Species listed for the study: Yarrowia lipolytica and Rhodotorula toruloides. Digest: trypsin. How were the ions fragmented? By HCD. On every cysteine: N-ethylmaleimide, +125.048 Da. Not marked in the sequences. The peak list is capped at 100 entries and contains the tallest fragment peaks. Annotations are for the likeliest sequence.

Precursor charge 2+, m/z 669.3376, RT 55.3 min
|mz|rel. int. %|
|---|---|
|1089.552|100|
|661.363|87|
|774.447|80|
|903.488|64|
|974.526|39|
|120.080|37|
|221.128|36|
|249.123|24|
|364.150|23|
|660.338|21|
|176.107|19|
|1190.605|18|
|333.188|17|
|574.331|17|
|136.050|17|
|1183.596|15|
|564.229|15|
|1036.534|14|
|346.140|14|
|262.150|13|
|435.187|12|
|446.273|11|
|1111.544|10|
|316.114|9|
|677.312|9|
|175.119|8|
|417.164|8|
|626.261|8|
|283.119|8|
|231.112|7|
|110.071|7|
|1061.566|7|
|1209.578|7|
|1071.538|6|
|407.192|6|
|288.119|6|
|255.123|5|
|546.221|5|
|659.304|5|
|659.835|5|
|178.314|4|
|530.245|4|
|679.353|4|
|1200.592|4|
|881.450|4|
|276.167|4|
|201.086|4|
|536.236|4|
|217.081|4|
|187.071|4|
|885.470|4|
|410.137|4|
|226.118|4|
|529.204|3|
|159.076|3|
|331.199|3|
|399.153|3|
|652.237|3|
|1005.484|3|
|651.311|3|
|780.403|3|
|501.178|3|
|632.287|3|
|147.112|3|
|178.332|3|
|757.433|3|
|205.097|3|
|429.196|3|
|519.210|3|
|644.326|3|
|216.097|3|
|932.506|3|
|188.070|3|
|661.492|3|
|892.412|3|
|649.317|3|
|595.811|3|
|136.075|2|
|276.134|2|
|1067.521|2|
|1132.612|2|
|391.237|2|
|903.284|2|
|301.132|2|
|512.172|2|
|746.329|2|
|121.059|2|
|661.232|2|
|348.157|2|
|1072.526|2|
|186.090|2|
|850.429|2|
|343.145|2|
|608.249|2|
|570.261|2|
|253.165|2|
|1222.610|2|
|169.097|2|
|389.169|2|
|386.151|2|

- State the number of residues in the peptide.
  Number of residues: 12.

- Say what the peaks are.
  - 120.080: imm(F)
- 159.076: int. AS
- 175.119: y1
- 187.071: int. DA
- 201.086: int. AE
- 216.097: int. SQ
- 217.081: int. TD
- 221.128: a2
- 231.112: b2-H2O
- 249.123: b2
- 262.150: y2
- 288.119: int. TDA
- 316.114: int. DAE
- 333.188: y3
- 346.140: b3-H2O
- 364.150: b3
- 407.192: a4
- 417.164: int. TDAE
- 429.196: int. DAEL
- 435.187: b4
- 446.273: y4
- 536.236: a5
- 546.221: b5-H2O
- 564.229: b5
- 574.331: y5
- 649.317: a6
- 659.304: b6-H2O
- 660.338: precursor-H2O 2+
- 661.363: y6
- 677.312: b6
- 746.329: b7-H2O
- 774.447: y7
- 885.470: y8-H2O
- 892.412: b8
- 903.488: y8
- 974.526: y9
- 1005.484: b9
- 1071.538: y10-H2O
- 1072.526: y10-NH3
- 1089.552: y10
- 1190.605: y11

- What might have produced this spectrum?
  FTDAELSQLASR (secure, 99%)